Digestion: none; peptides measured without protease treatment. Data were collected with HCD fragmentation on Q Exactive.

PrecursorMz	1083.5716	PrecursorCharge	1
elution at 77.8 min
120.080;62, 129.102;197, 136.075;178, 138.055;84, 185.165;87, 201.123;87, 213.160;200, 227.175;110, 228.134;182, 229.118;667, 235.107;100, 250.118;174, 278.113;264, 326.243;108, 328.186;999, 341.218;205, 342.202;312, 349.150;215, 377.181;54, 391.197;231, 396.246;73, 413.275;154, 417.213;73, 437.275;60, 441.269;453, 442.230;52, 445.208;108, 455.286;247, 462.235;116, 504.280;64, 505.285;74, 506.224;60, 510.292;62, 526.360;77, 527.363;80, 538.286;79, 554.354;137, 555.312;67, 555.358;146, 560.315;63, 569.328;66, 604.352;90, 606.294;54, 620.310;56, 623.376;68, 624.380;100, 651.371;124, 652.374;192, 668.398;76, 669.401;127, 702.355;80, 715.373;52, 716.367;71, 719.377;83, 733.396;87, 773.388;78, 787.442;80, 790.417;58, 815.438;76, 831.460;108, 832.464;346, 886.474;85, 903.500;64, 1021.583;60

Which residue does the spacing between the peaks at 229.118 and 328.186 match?
Spacing 99.068 -> valine (V), residue mass 99.068.

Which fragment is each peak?
136.08	immonium Y
201.12	a2
229.12	b2
235.11	y2-H2O
326.24	internal VLL
328.19	b3
341.22	internal LLN
342.20	internal EVL
349.15	internal NYA
391.20	internal LNY
413.28	a4
441.27	b4
455.29	internal EVLL
462.24	internal LNYA
504.28	internal LLNY
526.36	a5
554.35	b5
651.37	b6-NH3
668.40	b6
831.46	b7

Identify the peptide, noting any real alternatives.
{"VEVLLNYAY": "very strong, 99%"}